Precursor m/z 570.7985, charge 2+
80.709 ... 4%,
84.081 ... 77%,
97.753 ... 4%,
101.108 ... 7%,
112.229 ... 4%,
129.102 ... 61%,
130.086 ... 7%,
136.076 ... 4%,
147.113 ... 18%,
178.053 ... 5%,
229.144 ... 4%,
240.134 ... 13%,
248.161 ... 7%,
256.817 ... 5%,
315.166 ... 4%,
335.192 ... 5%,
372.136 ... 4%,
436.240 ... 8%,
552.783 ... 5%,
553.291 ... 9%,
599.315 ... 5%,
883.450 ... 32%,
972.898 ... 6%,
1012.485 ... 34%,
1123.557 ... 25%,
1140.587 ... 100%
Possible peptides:
1. KEGNIYTSTK | confident
Modified residues: none
Molecular formula: C49H81N13O18
Monoisotopic mass: 1139.5823 Da
Precursor mass error: +0.2 ppm
Matched intensity: 83%
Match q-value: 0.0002
Source protein: Glycosyl hydrolases family 16 (SAMN05444388_105181, A0A1M5NZN8)
Residues: 79-88
Taxon: Flavobacterium johnsoniae
Neutral mass: 1139.582 Da
Order taken from the database: N4-Y6
Peak identities: {"imm. K-NH3": 84.081, "a1": 101.108, "y1-H2O": 129.102, "y1-NH3": 130.086, "imm. Y": 136.076, "y1": 147.113, "b2-H2O": 240.134, "y2": 248.161, "b3": 315.166, "y3": 335.192, "y4": 436.240, "y8": 883.450, "y9": 1012.485, "precursor": 1140.587}

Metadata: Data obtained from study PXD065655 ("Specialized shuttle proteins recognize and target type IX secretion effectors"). Origin (species): Flavobacterium johnsoniae. The sample: strain: CJ1827 (streptomycin-resistant derivative of ATCC 17061); material: cell lysate; medium: Casitone Yeast Extract (CYE); extract: anti-GFP co-immunoprecipitation after DSSO cross-linking. Proteolysis: trypsin. Spectra were acquired on Q Exactive Plus. Fragment peaks have been charge-reduced to 1+ wherever their charge could be determined.